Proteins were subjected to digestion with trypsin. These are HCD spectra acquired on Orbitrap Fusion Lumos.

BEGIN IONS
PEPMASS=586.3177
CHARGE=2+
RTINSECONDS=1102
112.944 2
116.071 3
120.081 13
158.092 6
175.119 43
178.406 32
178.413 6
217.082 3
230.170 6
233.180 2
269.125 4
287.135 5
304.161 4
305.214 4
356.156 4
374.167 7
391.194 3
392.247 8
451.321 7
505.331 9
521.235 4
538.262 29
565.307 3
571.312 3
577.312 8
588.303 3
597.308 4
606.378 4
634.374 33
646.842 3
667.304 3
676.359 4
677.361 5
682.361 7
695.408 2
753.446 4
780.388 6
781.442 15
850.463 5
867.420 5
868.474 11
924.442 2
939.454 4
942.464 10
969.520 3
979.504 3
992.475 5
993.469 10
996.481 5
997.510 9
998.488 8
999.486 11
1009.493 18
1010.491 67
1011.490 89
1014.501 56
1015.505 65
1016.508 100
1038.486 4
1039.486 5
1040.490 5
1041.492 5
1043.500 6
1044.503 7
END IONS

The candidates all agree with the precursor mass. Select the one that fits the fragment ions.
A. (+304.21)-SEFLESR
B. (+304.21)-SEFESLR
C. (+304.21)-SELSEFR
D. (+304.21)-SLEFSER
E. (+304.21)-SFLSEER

Choice D, (+304.21)-SLEFSER.

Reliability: almost certain
Peak labels:
175.119: y1
304.161: y2
391.194: y3
538.262: y4
667.304: y5
780.388: y6
392.247: b1
505.331: b2
634.374: b3
781.442: b4
868.474: b5
997.510: b6
158.092: y1-NH3
287.135: y2-NH3
374.167: y3-NH3
521.235: y4-NH3
850.463: b5-H2O
979.504: b6-H2O
606.378: a3
753.446: a4
969.520: a6
577.312: parent-H2O^2
120.081: F immonium
305.214: tag ion